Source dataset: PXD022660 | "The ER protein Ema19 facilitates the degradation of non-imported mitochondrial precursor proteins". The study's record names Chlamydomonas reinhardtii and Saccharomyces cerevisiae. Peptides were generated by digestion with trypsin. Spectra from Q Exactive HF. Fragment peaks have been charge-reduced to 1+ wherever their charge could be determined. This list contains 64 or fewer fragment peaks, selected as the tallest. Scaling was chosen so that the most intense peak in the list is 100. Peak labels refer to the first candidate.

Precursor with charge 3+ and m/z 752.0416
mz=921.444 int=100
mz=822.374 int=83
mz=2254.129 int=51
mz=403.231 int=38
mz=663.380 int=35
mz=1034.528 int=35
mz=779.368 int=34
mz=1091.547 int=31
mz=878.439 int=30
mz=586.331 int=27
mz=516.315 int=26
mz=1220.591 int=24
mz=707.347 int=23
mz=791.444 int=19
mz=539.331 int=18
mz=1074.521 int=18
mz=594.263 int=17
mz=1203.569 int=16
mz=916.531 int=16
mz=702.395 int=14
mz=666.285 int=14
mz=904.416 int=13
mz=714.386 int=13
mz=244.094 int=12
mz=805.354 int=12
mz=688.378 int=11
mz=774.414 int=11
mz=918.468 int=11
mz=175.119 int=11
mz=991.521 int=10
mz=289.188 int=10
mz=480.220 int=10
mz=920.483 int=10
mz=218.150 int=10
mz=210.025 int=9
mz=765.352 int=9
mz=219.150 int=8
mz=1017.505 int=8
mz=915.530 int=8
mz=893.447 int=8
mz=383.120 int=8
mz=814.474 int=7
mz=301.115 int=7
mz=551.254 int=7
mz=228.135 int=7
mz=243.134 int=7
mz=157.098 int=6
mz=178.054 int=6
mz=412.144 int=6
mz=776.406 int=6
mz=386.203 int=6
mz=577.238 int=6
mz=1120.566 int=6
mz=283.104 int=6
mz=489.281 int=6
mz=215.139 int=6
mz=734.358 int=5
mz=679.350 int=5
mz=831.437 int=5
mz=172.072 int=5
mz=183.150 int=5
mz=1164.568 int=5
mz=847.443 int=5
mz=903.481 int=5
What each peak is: b1+ 157.098, GN internal 172.072, LE-CO internal 215.139, y2+ 218.150, NI internal 228.135, LE internal 243.134, NE internal 244.094, EGN-H2O internal 283.104, y3+ 289.188, EGN internal 301.115, y4-NH3+ 386.203, y4+ 403.231, b4+ 480.220, y5+ 516.315, b5-NH3+ 577.238, b5+ 594.263, y6+ 663.380, a6+ 679.350, b6+ 707.347, y7-NH3+ 774.414, y7+ 791.444, b7-NH3+ 805.354, b7+ 822.374, a8+ 893.447, b8-NH3+ 904.416, y8+ 920.483, b8+ 921.444, b9-NH3+ 1017.505, b9+ 1034.528, y10-NH3+ 1074.521, y10+ 1091.547, b11-NH3+ 1203.569, b11+ 1220.591
Peptide: [+43.0058]-LGEHNIDVLEGNEQFINAAK (0.90)
Molecular formula: C97H152N28O34; Share of listed intensity explained: 63%; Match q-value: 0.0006; Organism: Sus scrofa; Observed mass: 2253.103 Da